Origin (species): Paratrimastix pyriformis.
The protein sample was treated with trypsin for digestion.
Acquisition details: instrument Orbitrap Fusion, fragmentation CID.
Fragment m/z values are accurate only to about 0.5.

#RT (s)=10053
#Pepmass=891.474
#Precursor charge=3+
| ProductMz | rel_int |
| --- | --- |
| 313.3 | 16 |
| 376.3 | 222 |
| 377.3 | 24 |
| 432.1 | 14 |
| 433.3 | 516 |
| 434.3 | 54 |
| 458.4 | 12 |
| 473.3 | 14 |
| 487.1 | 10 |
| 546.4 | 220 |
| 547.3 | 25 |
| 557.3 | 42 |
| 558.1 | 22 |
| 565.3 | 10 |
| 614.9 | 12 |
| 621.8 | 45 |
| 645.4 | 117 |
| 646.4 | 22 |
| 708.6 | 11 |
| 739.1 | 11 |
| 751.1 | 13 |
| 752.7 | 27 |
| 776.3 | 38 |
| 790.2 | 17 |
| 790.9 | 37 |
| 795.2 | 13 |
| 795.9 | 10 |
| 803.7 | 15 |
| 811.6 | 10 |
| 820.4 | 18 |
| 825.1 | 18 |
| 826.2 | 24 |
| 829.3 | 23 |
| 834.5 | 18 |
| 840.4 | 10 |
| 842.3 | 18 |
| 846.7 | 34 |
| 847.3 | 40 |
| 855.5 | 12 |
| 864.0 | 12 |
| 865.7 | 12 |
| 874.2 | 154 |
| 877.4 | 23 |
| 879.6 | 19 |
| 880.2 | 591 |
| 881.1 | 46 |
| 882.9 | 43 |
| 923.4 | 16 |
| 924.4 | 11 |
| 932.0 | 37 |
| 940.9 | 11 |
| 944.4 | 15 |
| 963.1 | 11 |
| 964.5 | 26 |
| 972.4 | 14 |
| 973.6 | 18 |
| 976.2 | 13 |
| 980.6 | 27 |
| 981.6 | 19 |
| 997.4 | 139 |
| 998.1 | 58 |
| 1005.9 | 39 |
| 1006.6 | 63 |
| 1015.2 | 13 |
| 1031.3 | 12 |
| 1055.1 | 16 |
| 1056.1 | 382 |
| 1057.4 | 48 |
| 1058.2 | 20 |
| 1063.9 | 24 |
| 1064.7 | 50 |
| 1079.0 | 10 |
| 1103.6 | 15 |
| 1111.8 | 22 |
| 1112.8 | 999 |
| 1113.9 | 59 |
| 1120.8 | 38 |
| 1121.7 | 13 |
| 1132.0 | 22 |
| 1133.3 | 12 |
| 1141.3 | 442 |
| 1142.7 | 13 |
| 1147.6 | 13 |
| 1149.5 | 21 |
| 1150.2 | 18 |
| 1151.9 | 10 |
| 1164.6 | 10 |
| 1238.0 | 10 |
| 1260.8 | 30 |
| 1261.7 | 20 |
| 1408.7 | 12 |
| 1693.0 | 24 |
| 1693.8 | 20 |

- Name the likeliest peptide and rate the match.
  [+229.1629]-DIVGC[+57.0215]QASSIFDGLSTM[+15.9949]VIGK[+229.1629]
Assignment confidence: 99%

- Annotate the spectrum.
  433.3  y2
376.3  y1
546.4  y3
645.4  y4
434.3  y2 iso1
621.8  b10-H2O^2
557.3  b3
1120.8  b19^2
932.0  b16-H2O^2
1260.8  b10
980.6  y7
1693.0  b14
377.3  y1 iso1
646.4  y4 iso1
1693.8  b14 iso1
1261.7  b10 iso1
981.6  y7 iso1

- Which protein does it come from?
  Glyceraldehyde-3-phosphate dehydrogenase (GAPDH3, A0SNX1), residues 299 to 319.

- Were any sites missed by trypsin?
  It has none.

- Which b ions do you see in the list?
  b3, b10, b14 and b19.